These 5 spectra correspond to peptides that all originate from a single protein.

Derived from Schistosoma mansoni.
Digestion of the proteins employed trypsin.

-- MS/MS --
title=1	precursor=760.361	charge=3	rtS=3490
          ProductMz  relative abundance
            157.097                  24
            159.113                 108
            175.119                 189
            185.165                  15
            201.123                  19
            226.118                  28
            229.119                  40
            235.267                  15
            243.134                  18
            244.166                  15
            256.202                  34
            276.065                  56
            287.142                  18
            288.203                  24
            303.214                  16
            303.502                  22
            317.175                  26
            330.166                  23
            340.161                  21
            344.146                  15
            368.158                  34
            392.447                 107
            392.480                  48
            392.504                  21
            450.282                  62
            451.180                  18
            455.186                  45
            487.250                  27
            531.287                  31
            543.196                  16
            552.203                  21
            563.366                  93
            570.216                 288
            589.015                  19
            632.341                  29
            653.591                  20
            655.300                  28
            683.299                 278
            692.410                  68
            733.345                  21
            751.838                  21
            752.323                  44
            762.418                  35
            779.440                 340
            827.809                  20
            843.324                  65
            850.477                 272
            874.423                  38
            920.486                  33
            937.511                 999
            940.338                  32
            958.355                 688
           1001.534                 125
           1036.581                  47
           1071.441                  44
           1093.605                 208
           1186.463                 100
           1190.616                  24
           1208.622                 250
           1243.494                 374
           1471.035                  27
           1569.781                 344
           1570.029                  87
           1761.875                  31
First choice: (ac)-STHSDLC(cam)DLDGVSASELFKR (99%)
Interpreted peaks: y1 175.119, y2 303.214, y3 450.282, y4 563.366, y5 692.410, y6 779.440, y7 850.477, y8 937.511, y9 1036.581, y10 1093.605, y11 1208.622, b3 368.158, b4 455.186, b5 570.216, b6 683.299, b7 843.324, b8 958.355, b9 1071.441, b10 1186.463, b11 1243.494, y6-NH3 762.418, y8-NH3 920.486, y11-H2O 1190.616, b5-H2O 552.203, b8-H2O 940.338, a3 340.161, a6 655.300, int. GV 157.097, int. DL-CO 201.123, int. DL 229.119, int. EL 243.134, int. C(cam)D 276.065, int. SEL 330.166, int. DLD 344.146

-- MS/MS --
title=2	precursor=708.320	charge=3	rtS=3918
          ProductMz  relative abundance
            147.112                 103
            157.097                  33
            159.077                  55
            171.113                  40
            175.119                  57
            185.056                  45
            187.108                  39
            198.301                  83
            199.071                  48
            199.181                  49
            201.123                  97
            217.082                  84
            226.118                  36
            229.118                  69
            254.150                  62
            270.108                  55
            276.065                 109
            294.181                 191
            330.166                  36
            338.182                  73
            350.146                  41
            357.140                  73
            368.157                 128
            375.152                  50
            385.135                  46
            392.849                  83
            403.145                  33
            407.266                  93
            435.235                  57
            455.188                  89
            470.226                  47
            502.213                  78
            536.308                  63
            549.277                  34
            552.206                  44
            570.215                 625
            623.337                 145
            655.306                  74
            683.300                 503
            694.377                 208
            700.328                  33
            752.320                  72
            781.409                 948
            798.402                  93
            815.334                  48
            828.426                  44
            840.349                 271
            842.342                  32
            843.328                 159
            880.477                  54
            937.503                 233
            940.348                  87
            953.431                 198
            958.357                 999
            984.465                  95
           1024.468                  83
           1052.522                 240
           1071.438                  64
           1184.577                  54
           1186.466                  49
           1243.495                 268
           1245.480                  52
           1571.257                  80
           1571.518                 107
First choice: (ac)-STHSDLC(cam)DLDGVSASELFK (90%)
Interpreted peaks: y1 147.112, y2 294.181, y3 407.266, y4 536.308, y5 623.337, y6 694.377, y7 781.409, y8 880.477, y9 937.503, y10 1052.522, b3 368.157, b4 455.188, b5 570.215, b6 683.300, b7 843.328, b8 958.357, b9 1071.438, b10 1186.466, b11 1243.495, b3-H2O 350.146, b5-H2O 552.206, b8-H2O 940.348, a6 655.306, a7 815.334, int. GV 157.097, int. SA 159.077, int. VS 187.108, int. SE-H2O 199.071, int. DL-CO 201.123, int. SE 217.082, int. DL 229.118, int. C(cam)D 276.065, int. SEL 330.166, int. SASE 375.152

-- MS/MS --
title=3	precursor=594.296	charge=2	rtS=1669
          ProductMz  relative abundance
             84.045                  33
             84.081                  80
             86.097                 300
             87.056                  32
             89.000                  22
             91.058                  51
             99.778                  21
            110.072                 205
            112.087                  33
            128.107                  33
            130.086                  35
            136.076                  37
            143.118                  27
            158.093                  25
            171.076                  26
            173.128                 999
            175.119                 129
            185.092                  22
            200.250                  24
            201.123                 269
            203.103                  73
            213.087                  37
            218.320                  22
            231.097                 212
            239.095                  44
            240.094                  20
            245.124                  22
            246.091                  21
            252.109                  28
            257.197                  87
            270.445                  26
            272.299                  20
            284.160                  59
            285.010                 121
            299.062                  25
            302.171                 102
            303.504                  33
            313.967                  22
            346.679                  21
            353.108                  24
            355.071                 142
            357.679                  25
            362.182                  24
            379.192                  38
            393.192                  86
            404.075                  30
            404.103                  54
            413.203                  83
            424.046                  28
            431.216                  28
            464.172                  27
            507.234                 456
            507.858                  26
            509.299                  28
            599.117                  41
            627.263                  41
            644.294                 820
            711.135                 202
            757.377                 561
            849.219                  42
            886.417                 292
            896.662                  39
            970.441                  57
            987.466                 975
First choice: SITELHNMSR (99%)
Interpreted peaks: y1 175.119, y3 393.192, y4 507.234, y5 644.294, y6 757.377, y6++ 379.192, y7 886.417, y8 987.466, b2 201.123, b3 302.171, b4 431.216, y1-NH3 158.093, y2-NH3 245.124, y5-NH3 627.263, y8-NH3 970.441, b3-H2O 284.160, b4-H2O 413.203, a2 173.128, int. TE-CO 203.103, int. TE-H2O 213.087, int. TE 231.097, int. NM 246.091, int. HN 252.109, E-H2O immonium 84.045, L/I immonium 86.097, N immonium 87.056, H immonium 110.072, R-NH3 immonium 112.087

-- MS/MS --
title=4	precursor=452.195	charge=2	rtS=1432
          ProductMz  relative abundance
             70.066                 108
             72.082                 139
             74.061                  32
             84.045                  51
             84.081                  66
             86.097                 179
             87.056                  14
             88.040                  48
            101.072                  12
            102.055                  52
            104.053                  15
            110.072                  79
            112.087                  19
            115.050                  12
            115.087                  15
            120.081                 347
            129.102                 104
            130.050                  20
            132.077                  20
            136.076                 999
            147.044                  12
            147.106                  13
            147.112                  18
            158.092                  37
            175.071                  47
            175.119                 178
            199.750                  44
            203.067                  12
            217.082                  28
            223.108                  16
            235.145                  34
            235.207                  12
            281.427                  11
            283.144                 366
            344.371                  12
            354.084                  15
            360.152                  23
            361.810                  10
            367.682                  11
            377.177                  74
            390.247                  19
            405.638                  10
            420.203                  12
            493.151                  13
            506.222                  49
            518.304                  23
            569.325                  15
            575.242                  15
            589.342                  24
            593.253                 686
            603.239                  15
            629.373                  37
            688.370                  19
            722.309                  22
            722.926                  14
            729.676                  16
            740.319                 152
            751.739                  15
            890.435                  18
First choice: YFSESDR (99%)
Interpreted peaks: y1 175.119, y3 377.177, y4 506.222, y5 593.253, y6 740.319, y1-NH3 158.092, y3-NH3 360.152, y5-H2O 575.242, y6-H2O 722.309, a2 283.144, int. SD-CO 175.071, int. SD 203.067, int. SE 217.082, E-H2O immonium 84.045, D immonium 88.040, E immonium 102.055, R-NH3 immonium 112.087, F immonium 120.081, Y immonium 136.076

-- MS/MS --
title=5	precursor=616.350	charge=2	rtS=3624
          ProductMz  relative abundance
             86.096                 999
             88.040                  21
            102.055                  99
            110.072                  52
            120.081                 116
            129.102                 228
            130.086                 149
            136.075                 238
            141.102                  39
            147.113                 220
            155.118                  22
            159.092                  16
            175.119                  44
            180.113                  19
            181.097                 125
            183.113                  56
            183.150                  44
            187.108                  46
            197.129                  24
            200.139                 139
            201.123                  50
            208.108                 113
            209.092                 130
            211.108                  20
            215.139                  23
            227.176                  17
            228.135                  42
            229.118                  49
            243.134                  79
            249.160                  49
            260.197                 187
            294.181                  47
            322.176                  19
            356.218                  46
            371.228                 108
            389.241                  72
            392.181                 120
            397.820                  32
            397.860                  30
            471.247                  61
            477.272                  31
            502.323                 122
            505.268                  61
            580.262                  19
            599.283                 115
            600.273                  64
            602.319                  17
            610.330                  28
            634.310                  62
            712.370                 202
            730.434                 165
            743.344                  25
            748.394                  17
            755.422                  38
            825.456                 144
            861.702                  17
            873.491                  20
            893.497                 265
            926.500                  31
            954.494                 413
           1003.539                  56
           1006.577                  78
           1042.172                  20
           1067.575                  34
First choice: QPIYDIIEIK (99%)
Interpreted peaks: y1 147.113, y2 260.197, y3 389.241, y4 502.323, y6 730.434, y7 893.497, y8 1006.577, y1-H2O 129.102, y1-NH3 130.086, y3-H2O 371.228, b2-H2O 208.108, b2-NH3 209.092, b3-NH3 322.176, b5-H2O 599.283, b6-H2O 712.370, b7-H2O 825.456, b8-H2O 954.494, b9-H2O 1067.575, int. DI-CO 201.123, int. IE-CO 215.139, int. II 227.176, int. DI 229.118, int. IE 243.134, int. IIE 356.218, int. IYD 392.181, int. DIIE 471.247, int. IYDI 505.268, int. PIYDI 602.319, L/I immonium 86.096, D immonium 88.040, E immonium 102.055, Y immonium 136.075

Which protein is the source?
Inosine-5'-monophosphate dehydrogenase (G4V9I5).

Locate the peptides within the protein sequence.
STHSDLCDLDGVSASELFK (2-20), STHSDLCDLDGVSASELFKR (2-21), QPIYDIIEIK (120-129), YFSESDR (425-431), SITELHNMSR (470-479).

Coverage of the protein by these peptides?
47 of 509 amino acid residues (9%).